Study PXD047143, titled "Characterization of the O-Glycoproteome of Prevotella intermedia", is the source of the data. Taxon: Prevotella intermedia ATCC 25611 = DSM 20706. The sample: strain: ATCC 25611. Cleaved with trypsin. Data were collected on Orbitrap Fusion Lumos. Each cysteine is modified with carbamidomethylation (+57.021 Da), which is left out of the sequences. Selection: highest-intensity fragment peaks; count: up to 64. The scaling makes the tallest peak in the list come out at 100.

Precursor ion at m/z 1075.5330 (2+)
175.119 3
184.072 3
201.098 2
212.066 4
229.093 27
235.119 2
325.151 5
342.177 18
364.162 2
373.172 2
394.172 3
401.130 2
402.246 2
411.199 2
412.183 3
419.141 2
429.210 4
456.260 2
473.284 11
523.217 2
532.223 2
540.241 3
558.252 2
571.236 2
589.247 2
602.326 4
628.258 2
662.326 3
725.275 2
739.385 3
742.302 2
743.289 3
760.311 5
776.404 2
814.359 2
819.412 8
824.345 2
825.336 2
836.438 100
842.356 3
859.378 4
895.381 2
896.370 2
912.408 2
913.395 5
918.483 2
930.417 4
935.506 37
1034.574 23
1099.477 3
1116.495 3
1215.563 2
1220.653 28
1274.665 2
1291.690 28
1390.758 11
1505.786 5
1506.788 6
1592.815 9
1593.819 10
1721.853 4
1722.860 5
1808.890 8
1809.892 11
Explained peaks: y1 +R = 175.119 | y3 +NL = 402.246 | y4 +A = 473.284 | y5 +E = 602.326 | y6 +H = 739.385 | y7 +P = 836.438 | y8 +V = 935.506 | y9 +V = 1034.574 | y10 +W = 1220.653 | y11 +A = 1291.690 | y12 +V = 1390.758 | y13 +D = 1505.786 | y14 +S = 1592.815 | y15 +E = 1721.853 | y16 +S = 1808.890 | b2 +NN = 229.093 | b3 +L = 342.177 | b4 +S = 429.210 | b5 +E = 558.252 | b7 +SD = 760.311 | b8 +V = 859.378 | b9 +A = 930.417 | b10 +W = 1116.495 | b11 +V = 1215.563 | y4-NH3 = 456.260 | y7-NH3 = 819.412 | y8-NH3 = 918.483 | y11-NH3 = 1274.665 | b2-NH3 = 212.066 | b3-NH3 = 325.151 | b4-H2O = 411.199 | b4-NH3 = 412.183 | b5-H2O = 540.241 | b6-NH3 = 628.258 | b7-H2O = 742.302 | b7-NH3 = 743.289 | b8-NH3 = 842.356 | b9-H2O = 912.408 | b9-NH3 = 913.395 | b10-NH3 = 1099.477 | a2 = 201.098 | PH internal = 235.119 | PHE internal = 364.162 | SDVA internal = 373.172 | SESD internal = 419.141 | PHEANL internal = 662.326 | y13 M+1 = 1506.788 | y14 M+1 = 1593.819 | y15 M+1 = 1722.860 | y16 M+1 = 1809.892
Call: NNLSESDVAWVVPHEANLR
Conf.: firm
Mods: none
Formula: C93H144N28O31
Calculated monoisotopic mass: 2149.0552 Da
Precursor error: -1.8 ppm
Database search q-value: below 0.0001
From protein: Beta-ketoacyl-[acyl-carrier-protein] synthase III (fabH, A0A2A6EH02)
Position in protein: 244-262
Species: Prevotella intermedia
Neutral mass: 2149.051 Da